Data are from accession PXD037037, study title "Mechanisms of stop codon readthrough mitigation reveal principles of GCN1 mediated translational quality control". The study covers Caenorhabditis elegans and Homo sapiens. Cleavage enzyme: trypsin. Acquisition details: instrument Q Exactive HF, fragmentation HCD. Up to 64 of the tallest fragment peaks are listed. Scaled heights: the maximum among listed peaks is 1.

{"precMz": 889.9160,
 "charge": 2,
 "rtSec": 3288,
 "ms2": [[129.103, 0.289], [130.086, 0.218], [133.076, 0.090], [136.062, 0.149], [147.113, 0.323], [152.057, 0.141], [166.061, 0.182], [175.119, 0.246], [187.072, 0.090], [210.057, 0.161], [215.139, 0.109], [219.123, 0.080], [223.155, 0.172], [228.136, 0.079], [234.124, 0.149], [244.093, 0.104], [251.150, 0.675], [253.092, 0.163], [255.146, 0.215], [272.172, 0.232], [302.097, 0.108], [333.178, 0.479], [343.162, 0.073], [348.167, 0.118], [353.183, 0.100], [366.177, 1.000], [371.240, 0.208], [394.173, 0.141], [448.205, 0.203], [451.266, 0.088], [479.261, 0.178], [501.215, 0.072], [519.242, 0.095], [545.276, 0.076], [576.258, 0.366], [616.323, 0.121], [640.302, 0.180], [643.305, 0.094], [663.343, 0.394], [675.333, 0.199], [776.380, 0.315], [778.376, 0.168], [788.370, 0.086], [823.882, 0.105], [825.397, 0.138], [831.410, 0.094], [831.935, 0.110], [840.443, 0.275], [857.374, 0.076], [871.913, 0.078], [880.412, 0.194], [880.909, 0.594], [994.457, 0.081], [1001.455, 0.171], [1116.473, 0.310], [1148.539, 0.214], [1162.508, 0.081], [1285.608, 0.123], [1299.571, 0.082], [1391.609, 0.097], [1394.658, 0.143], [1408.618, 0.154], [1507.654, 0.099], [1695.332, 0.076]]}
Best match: EIQERETDDYEVPR
Assignment confidence: near certain, 99%
Close rivals: none
Chemical formula: C74H115N21O30
Monoisotopic mass: 1777.8119 Da
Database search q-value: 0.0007
From protein: J domain-containing protein (dnj-29, Q9U1V9)
Protein positions: 266-279
Organism: Caenorhabditis elegans
Residues the ladder does not order: I2-Q3, R5-E6, T7-D8, Y10-E11
Fragment annotation:
mz,ion
175.119,y1+
272.172,y2+
371.240,y3+
663.343,y5+
778.376,y6+
994.457,y8+
640.302,y10++
1408.618,y11+
825.397,y13++
1001.455,b8+
1116.473,b9+
1507.654,b12+
255.146,y2-NH3+
1391.609,y11-NH3+
353.183,b3-H2O+
215.139,a2+
880.909,precursor-H2O++